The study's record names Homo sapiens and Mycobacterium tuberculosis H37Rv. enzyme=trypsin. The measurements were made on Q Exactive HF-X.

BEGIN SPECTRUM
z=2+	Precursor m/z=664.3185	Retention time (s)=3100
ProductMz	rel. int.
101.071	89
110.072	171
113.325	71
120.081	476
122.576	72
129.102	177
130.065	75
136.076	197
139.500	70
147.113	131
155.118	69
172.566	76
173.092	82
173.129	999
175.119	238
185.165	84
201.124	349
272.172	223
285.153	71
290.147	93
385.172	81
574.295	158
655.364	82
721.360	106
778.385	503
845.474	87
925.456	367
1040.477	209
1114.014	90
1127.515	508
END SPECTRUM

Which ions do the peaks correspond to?
175.119,y1
290.147,y2
574.295,y5
721.360,y6
778.385,y7
925.456,y8
1040.477,y9
1127.515,y10
201.124,b2
385.172,b4-H2O
173.129,a2
120.081,Imm-F

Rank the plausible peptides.
SLSDFGFANVDR [very strong]

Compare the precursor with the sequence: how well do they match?
The m/z should be 664.3175 in theory, so the error is +1.5 ppm.

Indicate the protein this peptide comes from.
Uncharacterized HIT-like protein Rv0759c (Rv0759c, P9WML3, Mycobacterium tuberculosis), residues 100 to 111.

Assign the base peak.
Ion: a2. m/z: 173.129. Corresponds to the first 2 residues (SL), charge 1+, minus CO.

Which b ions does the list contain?
b2.